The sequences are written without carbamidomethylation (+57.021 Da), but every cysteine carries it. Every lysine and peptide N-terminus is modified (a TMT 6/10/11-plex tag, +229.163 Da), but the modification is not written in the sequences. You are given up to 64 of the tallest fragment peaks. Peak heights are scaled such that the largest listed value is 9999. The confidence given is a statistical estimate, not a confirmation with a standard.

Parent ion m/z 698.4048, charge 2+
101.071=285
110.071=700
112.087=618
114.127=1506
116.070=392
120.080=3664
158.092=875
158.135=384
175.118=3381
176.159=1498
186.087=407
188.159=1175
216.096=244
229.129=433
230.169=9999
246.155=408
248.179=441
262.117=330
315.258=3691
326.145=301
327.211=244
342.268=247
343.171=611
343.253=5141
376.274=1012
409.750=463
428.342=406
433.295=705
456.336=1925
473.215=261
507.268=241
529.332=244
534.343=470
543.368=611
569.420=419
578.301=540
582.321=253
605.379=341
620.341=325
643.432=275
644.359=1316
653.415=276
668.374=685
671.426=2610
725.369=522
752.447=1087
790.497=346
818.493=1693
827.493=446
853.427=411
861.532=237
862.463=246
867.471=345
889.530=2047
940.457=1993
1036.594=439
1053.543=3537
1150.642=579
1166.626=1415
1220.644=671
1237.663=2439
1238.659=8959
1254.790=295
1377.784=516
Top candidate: LLSQFAFNAR
Probability: 90%
Precursor error: +5.5 ppm
Share of listed intensity explained: 62%
Bonds covered: 9 of 9
Source protein: E1 ubiquitin-activating enzyme (NEMVEDRAFT_v1g129964, A7SSG6)
Protein positions: 333-342
Measured neutral mass: 1394.795 Da
Order not shown by the fragments: none
Fragment annotation:
Imm-Q: 101.071
Imm-R-17: 112.087
Imm-F: 120.080
y1-17: 158.092
y1: 175.118
internal NA: 186.087
internal SQ: 216.096
y2-17: 229.129
tag ion: 230.169
y2: 246.155
internal FN: 262.117
a1: 315.258
y3-17: 343.171
b1: 343.253
a2: 428.342
b2: 456.336
y4: 507.268
b3: 543.368
y5: 578.301
a4: 643.432
b4-18: 653.415
b4: 671.426
y6: 725.369
a5: 790.497
b5: 818.493
y7: 853.427
a6: 861.532
b6: 889.530
y8: 940.457
b7: 1036.594
y9: 1053.543
b8: 1150.642

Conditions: The sample originates from Nematostella vectensis. Conditions of this sample: material: decellularized mesoglea (extracellular matrix). Enzymatic digestion was performed using trypsin. Instrument | Q Exactive.